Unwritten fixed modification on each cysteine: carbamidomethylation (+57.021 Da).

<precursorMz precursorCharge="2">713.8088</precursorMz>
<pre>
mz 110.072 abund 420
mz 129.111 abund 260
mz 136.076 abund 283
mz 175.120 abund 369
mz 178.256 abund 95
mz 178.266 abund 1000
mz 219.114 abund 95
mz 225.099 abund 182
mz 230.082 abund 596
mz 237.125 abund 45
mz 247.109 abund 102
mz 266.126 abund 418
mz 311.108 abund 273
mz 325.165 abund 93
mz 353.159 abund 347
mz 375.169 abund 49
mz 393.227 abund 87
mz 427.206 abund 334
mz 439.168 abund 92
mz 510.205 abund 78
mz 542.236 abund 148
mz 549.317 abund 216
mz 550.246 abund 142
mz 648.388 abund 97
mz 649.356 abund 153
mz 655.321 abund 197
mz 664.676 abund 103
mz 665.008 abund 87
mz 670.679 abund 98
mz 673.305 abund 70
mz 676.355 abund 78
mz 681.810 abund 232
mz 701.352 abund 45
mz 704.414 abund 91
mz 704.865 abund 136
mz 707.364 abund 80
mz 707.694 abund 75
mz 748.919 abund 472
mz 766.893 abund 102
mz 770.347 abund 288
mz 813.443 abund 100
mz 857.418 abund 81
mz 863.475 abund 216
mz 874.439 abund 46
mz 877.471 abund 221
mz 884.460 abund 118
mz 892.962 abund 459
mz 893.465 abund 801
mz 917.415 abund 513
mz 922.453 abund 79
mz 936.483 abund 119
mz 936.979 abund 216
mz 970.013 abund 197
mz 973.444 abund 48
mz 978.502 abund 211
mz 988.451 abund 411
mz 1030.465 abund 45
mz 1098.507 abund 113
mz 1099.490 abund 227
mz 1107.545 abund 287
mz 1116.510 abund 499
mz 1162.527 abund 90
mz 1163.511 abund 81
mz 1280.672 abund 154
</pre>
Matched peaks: 110.07 -> Imm-H, 136.08 -> Imm-Y, 175.12 -> y1, 247.11 -> b2-CH4SO, 311.11 -> b2, 375.17 -> b3-CH4SO, 427.21 -> y3, 439.17 -> b3, 510.21 -> b4, 542.24 -> y4, 550.25 -> y9-NH3++, 655.32 -> y5, 681.81 -> precursor-CH4SO++, 770.35 -> y6, 917.42 -> y7, 988.45 -> y8, 1098.51 -> y9-H2O, 1099.49 -> y9-NH3, 1116.51 -> y9
Suggested sequence: YM(ox)QAFDIDHDR - near certain
Modified residues: oxidation on M2; Elemental formula: C61H87N17O21S; Precursor error: +3.3 ppm; Explained intensity: 35%; Bonds covered: 8 of 10; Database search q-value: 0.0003; Species: Rhizobium etli; Observed mass: 1425.603 Da; Order not fixed by the main ion series: Y1-M2, H9-D10

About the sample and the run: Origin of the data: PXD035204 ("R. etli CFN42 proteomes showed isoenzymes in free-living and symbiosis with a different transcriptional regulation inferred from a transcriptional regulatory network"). Sample organism: Rhizobium etli CFN 42. Comparative proteomics of Rhizobium etli CFN42 grown free-living for 6 h in ammonium-succinate minimal medium versus bacteroids isolated from Phaseolus vulgaris nodules at 18 days post-inoculation. Protein profiles were used to identify condition-specific isoenzymes and to infer transcriptional regulatory networks for each state. Peptides were generated by digestion with trypsin. The peptide ions were fragmented by HCD; the mass spectrometer was LTQ.